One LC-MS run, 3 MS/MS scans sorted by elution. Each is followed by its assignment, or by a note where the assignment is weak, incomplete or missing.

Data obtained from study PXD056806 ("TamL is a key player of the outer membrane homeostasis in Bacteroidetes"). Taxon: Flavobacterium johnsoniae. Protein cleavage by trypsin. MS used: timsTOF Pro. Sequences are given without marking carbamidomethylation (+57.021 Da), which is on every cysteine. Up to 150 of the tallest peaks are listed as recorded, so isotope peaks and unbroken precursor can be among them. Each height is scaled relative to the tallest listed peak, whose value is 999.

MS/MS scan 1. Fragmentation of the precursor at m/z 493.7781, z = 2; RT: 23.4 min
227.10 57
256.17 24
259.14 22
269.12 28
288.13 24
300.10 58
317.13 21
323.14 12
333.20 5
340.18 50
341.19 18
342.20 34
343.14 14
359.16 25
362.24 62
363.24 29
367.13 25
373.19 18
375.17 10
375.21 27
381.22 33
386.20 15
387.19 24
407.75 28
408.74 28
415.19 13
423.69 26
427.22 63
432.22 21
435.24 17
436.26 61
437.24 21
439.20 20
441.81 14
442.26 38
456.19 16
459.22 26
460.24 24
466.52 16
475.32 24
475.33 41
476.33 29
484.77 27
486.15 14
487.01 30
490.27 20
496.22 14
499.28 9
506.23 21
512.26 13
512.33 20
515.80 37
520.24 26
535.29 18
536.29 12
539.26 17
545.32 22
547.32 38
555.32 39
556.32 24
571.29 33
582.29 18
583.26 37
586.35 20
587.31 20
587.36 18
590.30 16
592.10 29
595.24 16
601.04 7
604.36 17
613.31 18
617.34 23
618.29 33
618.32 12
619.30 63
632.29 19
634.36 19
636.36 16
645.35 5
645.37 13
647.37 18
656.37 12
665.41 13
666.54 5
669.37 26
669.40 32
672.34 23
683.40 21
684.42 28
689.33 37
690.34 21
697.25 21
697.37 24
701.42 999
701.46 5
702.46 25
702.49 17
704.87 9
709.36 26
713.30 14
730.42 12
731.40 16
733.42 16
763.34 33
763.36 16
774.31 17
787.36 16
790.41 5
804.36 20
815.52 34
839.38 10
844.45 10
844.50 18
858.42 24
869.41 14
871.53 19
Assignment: DGLPEISKK
Confidence: high
Not ruled out: -
Calculated monoisotopic mass: 985.5444 Da
Species: Flavobacterium johnsoniae
Fragment matches: 701.42 -> y6, 362.24 -> y3, 436.26 -> y8²⁺, 340.18 -> int LPE, 342.20 -> y6-H2O²⁺, 363.24 -> y3 isotope, 407.75 -> y7²⁺, 484.77 -> precursor-H2O²⁺, 475.32 -> y4, 683.40 -> y6-H2O, 586.35 -> y5-H2O, 871.53 -> y8, 604.36 -> y5

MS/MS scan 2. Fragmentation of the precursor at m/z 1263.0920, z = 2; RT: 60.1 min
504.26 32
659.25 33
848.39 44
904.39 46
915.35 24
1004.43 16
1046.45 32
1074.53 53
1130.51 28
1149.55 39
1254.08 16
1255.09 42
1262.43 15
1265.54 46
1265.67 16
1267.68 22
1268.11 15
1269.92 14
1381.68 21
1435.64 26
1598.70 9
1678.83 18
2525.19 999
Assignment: NNSTSDGQQIVSGYIIDTQTNNR
Confidence: low
Not ruled out: -
Fragment matches: 2525.19 -> precursor, 1074.53 -> y9, 848.39 -> y7, 504.26 -> y4, 915.35 -> b9-NH3, 1381.68 -> y12, 1254.08 -> precursor-H2O²⁺

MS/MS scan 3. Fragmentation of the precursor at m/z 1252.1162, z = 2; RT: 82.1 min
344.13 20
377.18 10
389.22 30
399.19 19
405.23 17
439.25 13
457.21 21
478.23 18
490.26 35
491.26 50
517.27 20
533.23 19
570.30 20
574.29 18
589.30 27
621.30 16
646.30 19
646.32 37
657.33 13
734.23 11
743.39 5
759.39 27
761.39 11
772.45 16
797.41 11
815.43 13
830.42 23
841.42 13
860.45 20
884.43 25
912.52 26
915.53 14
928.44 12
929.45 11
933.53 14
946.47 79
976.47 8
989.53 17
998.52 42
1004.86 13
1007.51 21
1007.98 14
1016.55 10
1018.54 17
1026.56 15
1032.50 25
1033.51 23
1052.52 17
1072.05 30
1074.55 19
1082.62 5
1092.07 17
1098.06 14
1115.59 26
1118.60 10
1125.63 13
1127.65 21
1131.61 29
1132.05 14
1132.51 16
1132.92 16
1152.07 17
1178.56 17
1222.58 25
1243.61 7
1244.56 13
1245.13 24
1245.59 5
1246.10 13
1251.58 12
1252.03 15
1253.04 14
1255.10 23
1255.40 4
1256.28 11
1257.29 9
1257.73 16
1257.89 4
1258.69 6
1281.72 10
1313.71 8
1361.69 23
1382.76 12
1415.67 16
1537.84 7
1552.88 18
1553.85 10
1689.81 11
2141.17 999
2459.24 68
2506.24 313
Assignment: IQFTPDLMPSDILGSEILDENR
Confidence: fairly high
Not ruled out: -
Calculated monoisotopic mass: 2502.2312 Da
Species: Flavobacterium johnsoniae
Fragment matches: 946.47 -> b8, 646.32 -> y5, 490.26 -> b4, 389.22 -> b3, 759.39 -> y6, 1032.50 -> y9, 1033.51 -> y9 isotope, 1007.51 -> y18²⁺, 533.23 -> y4, 815.43 -> b7, 928.44 -> b8-H2O, 797.41 -> b7-H2O, 929.45 -> b8-H2O isotope, 1243.61 -> precursor-NH3²⁺, 1245.59 -> b11